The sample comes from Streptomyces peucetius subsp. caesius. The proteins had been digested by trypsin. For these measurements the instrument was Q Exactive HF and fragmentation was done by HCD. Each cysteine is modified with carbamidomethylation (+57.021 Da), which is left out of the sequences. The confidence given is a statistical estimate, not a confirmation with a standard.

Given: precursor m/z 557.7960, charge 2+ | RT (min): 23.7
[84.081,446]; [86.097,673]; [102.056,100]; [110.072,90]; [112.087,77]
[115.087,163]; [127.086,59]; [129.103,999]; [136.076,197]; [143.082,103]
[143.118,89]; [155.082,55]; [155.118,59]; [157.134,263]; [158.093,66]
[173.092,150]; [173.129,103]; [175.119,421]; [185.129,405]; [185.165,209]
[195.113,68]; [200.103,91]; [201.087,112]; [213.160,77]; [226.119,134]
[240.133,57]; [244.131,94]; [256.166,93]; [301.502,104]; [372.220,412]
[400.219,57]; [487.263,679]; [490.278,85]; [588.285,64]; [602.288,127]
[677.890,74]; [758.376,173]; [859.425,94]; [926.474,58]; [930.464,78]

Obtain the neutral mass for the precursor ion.
1113.577 Da [(m/z − 1.00728) × 2].

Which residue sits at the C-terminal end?
R, arginine.

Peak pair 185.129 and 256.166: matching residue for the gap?
Observed difference: 71.037. Matching residue: alanine (A). Residue mass: 71.037.

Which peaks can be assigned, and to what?
86.097  imm L/I
112.087  imm R-17
115.087  internal AA-28
143.082  internal AA
155.082  internal AT-18
157.134  a2
158.093  y1-17
173.092  internal AT
175.119  y1
185.129  b2
226.119  internal AAT-18
244.131  internal AAT
256.166  b3
487.263  y4
602.288  y5
758.376  y7
859.425  y8
930.464  y9

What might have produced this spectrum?
#1 LAATGVDPNTR, high